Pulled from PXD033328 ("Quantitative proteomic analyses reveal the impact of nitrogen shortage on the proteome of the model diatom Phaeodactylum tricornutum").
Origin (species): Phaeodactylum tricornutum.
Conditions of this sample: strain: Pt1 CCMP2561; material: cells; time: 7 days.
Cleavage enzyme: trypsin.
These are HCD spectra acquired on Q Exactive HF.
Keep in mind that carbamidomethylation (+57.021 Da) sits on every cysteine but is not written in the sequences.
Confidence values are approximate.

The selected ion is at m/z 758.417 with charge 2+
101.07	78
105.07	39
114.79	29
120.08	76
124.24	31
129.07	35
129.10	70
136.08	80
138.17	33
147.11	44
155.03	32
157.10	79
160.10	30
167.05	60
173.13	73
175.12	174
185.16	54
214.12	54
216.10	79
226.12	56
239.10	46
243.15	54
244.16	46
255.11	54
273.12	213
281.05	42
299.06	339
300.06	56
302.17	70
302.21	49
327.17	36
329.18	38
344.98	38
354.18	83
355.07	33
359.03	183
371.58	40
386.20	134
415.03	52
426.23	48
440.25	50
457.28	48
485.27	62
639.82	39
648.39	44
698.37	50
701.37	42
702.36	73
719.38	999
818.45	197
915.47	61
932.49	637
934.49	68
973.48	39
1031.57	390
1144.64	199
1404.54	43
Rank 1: VGSQLVNVPSFNVR
ID confidence: 99%
Monoisotopic mass: 1514.8205 Da; Backbone bonds with an ion: 7 of 13; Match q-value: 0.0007; Source protein: Small ribosomal subunit protein uS4 N-terminal domain-containing protein (PTTT1_LOCUS29513, A0A8J9X856); Location: 128-141; Species: Phaeodactylum tricornutum; Observed mass: 1514.819 Da; Stretches of unproven order: V1-G2, S3-Q4, P9-V13
Interpreted peaks:
ion	m/z
y1	175.12
y6	719.38
y7	818.45
y8	932.49
y9	1031.57
y10	1144.64
b2	157.10
b5	485.27
b7	698.37
y6-H2O	701.37
y6-NH3	702.36
y8-NH3	915.47
b3-H2O	226.12
b4-H2O	354.18
a2	129.10
a5	457.28
int(VN)	214.12
int(SQ)	216.10
int(GSQ-H2O)	255.11
int(GSQ)	273.12
int(SQL)	329.18
int(GSQL)	386.20
Q immonium	101.07
F immonium	120.08